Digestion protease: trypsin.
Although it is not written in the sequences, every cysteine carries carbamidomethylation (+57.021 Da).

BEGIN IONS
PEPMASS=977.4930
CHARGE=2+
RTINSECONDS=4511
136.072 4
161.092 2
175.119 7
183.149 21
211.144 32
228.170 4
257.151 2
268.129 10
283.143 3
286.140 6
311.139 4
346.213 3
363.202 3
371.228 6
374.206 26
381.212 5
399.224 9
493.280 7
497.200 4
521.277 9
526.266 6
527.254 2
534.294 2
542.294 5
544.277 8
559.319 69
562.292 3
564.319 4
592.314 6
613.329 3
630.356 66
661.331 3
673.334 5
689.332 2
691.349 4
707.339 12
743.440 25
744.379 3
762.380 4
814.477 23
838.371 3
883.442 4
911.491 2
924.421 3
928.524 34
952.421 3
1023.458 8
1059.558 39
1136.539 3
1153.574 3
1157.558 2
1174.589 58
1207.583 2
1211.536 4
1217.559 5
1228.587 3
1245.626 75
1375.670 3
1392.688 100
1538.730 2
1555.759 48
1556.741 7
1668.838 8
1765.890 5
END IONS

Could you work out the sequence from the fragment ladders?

For the precursor at m/z 977.4930 in charge state 2+, the neutral mass is 1952.971 Da.

The y series goes from the C-terminus, and its starting value is water plus a proton (19.018):
y1 175.119: +156.101 = R
y 559.319: +384.200 = a gap, left open
y 630.356: +71.037 = A
y 743.440: +113.084 = L/I
y 814.477: +71.037 = A
y 928.524: +114.047 = N
y 1059.558: +131.034 = M
y 1174.589: +115.031 = D
y 1245.626: +71.037 = A
y 1392.688: +147.062 = F
y 1555.759: +163.071 = Y
y 1668.838: +113.079 = L/I
y 1765.890: +97.052 = P
Going from the last y ion to the whole peptide (MH+): 188.09 = maybe S + T; order not shown

b ladder from the N-terminus, baseline proton = 1.007:
b 286.140: +285.133 = maybe E + R, or V + W; order not shown
b 399.224: +113.084 = L/I
b 562.292: +163.068 = Y
b 1211.536: +649.244 = a gap, left open

What the steps support is [188.09]PLYFADMNALA[384.200]R; they leave the rest open. Leu and Ile weigh the same, so both are written L.

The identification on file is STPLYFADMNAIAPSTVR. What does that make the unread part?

188.09: ST, 188.080 by calculation
384.200: PSTV, 384.201 by calculation
Whole peptide: calculated 1952.967 Da, measured 1952.971.

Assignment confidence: almost certain
Peak annotations:
mz,ion
161.09,a2
175.12,y1
183.15,internal PL-CO
211.14,internal PL
268.13,b3-H2O
283.14,internal YF-CO
286.14,b3
311.14,internal YF
371.23,a4
374.21,internal PLY
381.21,b4-H2O
399.22,b4
497.20,internal YFAD
521.28,y10-H2O^2+
534.29,a5
542.29,y5-NH3
544.28,b5-H2O
559.32,y5
562.29,b5
592.31,internal PLYFA
613.33,y6-NH3
630.36,y6
691.35,b6-H2O
707.34,internal PLYFAD
743.44,y7
762.38,b7-H2O
814.48,y8
883.44,y16^2+
911.49,y9-NH3
928.52,y9
1059.56,y10
1157.56,y11-NH3
1174.59,y11
1211.54,b11
1228.59,y12-NH3
1245.63,y12
1375.67,y13-NH3
1392.69,y13
1538.73,y14-NH3
1555.76,y14
1668.84,y15
1765.89,y16